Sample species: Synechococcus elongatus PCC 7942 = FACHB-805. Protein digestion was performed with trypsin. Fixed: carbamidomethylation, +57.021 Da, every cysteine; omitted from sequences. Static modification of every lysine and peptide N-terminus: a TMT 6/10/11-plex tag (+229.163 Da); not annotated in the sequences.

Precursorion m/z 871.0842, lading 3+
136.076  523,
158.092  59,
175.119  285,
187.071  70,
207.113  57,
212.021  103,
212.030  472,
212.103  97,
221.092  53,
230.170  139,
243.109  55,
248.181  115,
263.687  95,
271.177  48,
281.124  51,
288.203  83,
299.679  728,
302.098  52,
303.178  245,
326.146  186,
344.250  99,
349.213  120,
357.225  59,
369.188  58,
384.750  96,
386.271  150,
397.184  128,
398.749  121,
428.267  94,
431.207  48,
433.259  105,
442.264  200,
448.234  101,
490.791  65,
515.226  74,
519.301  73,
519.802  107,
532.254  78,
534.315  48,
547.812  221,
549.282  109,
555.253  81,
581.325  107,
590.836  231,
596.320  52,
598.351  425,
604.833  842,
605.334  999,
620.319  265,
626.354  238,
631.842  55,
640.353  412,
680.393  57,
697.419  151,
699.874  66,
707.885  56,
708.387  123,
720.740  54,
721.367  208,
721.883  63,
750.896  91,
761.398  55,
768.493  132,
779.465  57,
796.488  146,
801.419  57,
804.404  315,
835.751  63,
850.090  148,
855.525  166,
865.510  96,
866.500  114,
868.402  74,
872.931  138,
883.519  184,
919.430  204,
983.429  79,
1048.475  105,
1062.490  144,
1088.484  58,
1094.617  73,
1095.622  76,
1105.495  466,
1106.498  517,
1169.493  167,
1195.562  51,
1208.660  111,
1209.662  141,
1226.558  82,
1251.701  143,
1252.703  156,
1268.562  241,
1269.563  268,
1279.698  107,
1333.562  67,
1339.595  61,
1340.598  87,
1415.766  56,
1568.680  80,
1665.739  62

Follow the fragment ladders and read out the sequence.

Charge 3+ and m/z 871.0842 put the neutral mass of the precursor at 2610.231 Da.

Take water plus a proton (19.018) as the start and read the y series from the C-terminus:
y1 175.119: +156.101 = R
y2 288.203: +113.084 = L/I
y3 448.234: +160.031 = C(+57.02)
y4 549.282: +101.048 = T
y5 620.319: +71.037 = A
y6 721.367: +101.048 = T
y7 868.402: +147.035 = M(+15.99)
y8 983.429: +115.027 = D
y? 1169.493: +186.064 = perhaps W, or A + D, or E + G (order unknown)
Going from the last y ion to the whole peptide (MH+): 1441.75 = an unread stretch

b series, reading in from the N-terminus, initial value a proton (1.007):
b1 386.271: +385.264 = R with the terminal +229.16
b3 598.351: +212.080 = perhaps D + P (order unknown)
b4 697.419: +99.068 = V
b5 796.488: +99.069 = V
b6 883.519: +87.031 = S
b? 1094.617: +211.098 = perhaps N + P (order unknown)
b? 1208.660: +114.043 = N
b? 1279.698: +71.038 = A

Between the cleavages of b 1279.698 and y 1169.493, by the precursor mass: 163.05 = Y

Putting the steps together: R[212.080 Da]VVS[211.098 Da]NAY[186.064 Da]DM[Oxidation]TATCLR. This is not a full sequence. L is written for L/I.

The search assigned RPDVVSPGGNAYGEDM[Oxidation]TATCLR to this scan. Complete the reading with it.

212.080: PD, 212.080 by calculation
211.098: PGG, 211.096 by calculation
186.064: GE, 186.064 by calculation
Whole peptide: calculated 2610.237 Da, measured 2610.231.

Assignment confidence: 0.99
Annotation: Y immonium 136.076, y1-NH3+ 158.092, y1+ 175.119, internal GE 187.071, internal PGG 212.103, internal YG 221.092, cleaved tag 230.170, internal GNA 243.109, y2-NH3+ 271.177, y2+ 288.203, b3++ 299.679, internal GED 302.098, internal PGGN 326.146, b4++ 349.213, b1+ 386.271, internal PGGNA 397.184, b5++ 398.749, y3-NH3+ 431.207, b6-H2O++ 433.259, b6++ 442.264, y3+ 448.234, b7++ 490.791, b8++ 519.301, y4-NH3+ 532.254, b9++ 547.812, y4+ 549.282, b3-NH3+ 581.325, b10-NH3++ 596.320, b3+ 598.351, b10++ 604.833, b10++ isotope 605.334, y5+ 620.319, b11-NH3++ 631.842, b11++ 640.353, b4-NH3+ 680.393, b4+ 697.419, y6+ 721.367, b12++ 721.883, a5+ 768.493, b5-NH3+ 779.465, b5+ 796.488, y7-CH4SO+ 804.404, a6+ 855.525, b6-H2O+ 865.510, b6-NH3+ 866.500, y7+ 868.402, b6+ 883.519, y8-CH4SO+ 919.430, y8+ 983.429, y9-CH4SO+ 1048.475, b9+ 1094.617, b9+ isotope 1095.622, y10-CH4SO+ 1105.495, y10-CH4SO+ isotope 1106.498, y10+ 1169.493, b10+ 1208.660, b10+ isotope 1209.662, a11+ 1251.701, a11+ isotope 1252.703, y11-CH4SO+ 1268.562, y11-CH4SO+ isotope 1269.563, b11+ 1279.698, y12-CH4SO+ 1339.595, y12-CH4SO+ isotope 1340.598